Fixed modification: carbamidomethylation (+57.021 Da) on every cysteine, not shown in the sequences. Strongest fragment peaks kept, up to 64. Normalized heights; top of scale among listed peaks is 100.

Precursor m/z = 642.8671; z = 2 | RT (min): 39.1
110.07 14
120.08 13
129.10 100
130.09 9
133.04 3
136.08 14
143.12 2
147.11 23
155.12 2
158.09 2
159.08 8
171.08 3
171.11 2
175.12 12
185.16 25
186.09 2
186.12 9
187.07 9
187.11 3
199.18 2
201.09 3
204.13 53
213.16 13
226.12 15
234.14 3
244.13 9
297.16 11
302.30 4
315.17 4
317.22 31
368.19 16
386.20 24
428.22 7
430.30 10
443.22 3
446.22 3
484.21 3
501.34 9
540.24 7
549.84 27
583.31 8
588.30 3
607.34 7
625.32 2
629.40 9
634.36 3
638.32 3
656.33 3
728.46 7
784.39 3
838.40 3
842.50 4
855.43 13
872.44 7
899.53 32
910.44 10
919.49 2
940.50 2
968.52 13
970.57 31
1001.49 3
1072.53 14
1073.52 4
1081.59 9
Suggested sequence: ADKAGNVQAIIGK
Reliability: 0.99
Close rivals: nothing close
PTMs: none | Theoretical neutral mass: 1283.7197 Da | Mass error: -0.1 ppm | Explained intensity: 73% | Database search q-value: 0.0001 | Precursor neutral mass: 1283.720 Da | Order taken from the database: none
Assignments: 129.10 [y1-18], 204.13 [y2], 899.53 [y9], 317.22 [y3], 970.57 [y10], 549.84 [y11^2], 386.20 [b4], 147.11 [y1], 368.19 [b4-18], 855.43 [b9], 968.52 [b10], 297.16 [b3-18], 430.30 [y4], 629.40 [y6], 187.07 [b2], 244.13 [DK internal], 186.12 [y2-18], 130.09 [y1-17], 501.34 [y5], 1081.59 [b11], 159.08 [a2], 540.24 [b6-17], 728.46 [y7], 428.22 [b9^2], 607.34 [y12^2], 315.17 [b3], 842.50 [y8], 187.11 [y2-17], 784.39 [b8], 838.40 [b9-17], 638.32 [b7-18], 634.36 [prec-17^2], 443.22 [b5], 143.12 [IG-28 internal], 171.11 [IG internal]

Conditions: Enzyme: trypsin.